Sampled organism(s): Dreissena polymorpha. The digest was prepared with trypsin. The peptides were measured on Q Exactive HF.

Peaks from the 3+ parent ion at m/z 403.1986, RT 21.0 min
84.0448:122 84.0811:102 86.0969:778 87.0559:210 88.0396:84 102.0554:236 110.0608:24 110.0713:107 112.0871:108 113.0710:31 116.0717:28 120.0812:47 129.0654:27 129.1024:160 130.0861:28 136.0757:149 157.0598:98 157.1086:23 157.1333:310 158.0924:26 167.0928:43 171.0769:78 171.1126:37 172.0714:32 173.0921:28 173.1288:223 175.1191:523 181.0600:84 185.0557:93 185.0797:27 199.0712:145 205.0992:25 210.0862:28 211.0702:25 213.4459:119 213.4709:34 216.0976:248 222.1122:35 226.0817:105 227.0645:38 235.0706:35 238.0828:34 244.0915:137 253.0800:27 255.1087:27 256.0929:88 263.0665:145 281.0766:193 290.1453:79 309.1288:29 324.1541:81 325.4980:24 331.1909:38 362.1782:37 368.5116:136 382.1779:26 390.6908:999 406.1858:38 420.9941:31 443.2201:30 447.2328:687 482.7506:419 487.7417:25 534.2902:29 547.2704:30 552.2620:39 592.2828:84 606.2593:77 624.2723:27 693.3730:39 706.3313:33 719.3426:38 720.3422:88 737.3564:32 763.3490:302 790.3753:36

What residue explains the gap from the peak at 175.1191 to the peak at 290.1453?
The interval measures 115.0262 and matches aspartate (D), residue mass 115.0269.

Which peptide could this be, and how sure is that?
1. NEAIGNYRDR (99%)

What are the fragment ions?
{"390.6908": "y6²⁺", "86.0969": "imm(L/I)", "447.2328": "y7²⁺", "175.1191": "y1", "482.7506": "y8²⁺", "763.3490": "y6-NH3", "216.0976": "a2", "102.0554": "imm(E)", "87.0559": "a1", "136.0757": "imm(Y)", "244.0915": "b2", "84.0448": "imm(E-H2O)", "112.0871": "imm(R-NH3)", "226.0817": "b2-H2O", "592.2828": "y4-NH3", "88.0396": "imm(D)", "290.1453": "y2", "227.0645": "b2-NH3", "362.1782": "y5²⁺", "171.1126": "int(IG)", "706.3313": "y5-NH3", "172.0714": "int(GN)", "547.2704": "y9²⁺", "382.1779": "y6-NH3²⁺", "158.0924": "y1-NH3", "157.1086": "y1-H2O"}

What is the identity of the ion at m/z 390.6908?
m/z 390.6908 is labelled y6²⁺, which refers to the last 6 residues (GNYRDR), charge 2+.